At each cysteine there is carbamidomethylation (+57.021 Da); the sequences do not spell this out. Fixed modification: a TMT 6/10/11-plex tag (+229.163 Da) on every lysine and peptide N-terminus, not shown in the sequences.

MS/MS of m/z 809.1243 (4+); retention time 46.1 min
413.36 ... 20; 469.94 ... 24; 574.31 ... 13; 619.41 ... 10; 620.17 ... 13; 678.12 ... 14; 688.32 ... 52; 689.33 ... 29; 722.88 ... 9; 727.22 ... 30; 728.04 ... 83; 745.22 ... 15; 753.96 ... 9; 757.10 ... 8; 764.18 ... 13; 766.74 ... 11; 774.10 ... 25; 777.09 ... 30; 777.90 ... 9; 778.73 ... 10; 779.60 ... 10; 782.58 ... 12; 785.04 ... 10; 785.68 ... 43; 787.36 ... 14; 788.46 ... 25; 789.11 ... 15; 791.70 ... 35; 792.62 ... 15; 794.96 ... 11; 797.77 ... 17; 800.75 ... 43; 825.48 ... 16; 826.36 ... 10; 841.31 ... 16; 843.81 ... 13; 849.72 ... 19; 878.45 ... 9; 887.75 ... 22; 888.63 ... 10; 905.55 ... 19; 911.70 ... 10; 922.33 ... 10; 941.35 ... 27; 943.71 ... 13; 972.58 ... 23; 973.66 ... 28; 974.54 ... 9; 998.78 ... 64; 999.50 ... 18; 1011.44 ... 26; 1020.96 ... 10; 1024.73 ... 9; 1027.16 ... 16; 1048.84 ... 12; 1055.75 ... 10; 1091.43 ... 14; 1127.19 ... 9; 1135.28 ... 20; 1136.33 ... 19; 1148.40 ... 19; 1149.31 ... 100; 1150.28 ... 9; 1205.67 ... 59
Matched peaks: 728.04 = b18^3, 998.78 = b15^2, 688.32 = y6, 689.33 = y6 M+1, 469.94 = y8^2, 1148.40 = b19^2, 1027.16 = b16^2, 825.48 = y7, 841.31 = b6, 574.31 = y5, 826.36 = y7 M+1, 1055.75 = b17^2, 1024.73 = y18^2
What it could be: {"SHSANDSEEFFREDDGGADLHNATNLR": "high"}
Modified residues: only the fixed ones
Elemental formula: C131[13C]4H202N41[15N]O51
Matched intensity: 27%
Bond coverage: 10 of 26
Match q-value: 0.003
From protein: Uncharacterized protein KIAA0930 (KIAA0930, Q6ICG6)
Residues: 322-348
Taxon: Homo sapiens
Measured neutral mass: 3232.468 Da

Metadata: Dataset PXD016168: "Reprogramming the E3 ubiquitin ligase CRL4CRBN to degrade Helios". Sample from Homo sapiens. Recorded for this sample: run type: fraction series; strain: Jurkat; material: cells; health: T-cell acute lymphoblastic leukemia cell line; time: 4 hours; tmt channels: vehicle (DMSO) x3, ALV1 1 µM, ALV2 1 µM; fraction: 2. Proteins were cut into peptides with trypsin. Fragment spectra were generated by CID and measured on Orbitrap Fusion Lumos. MS2 resolution: low (0.5 m/z tolerance).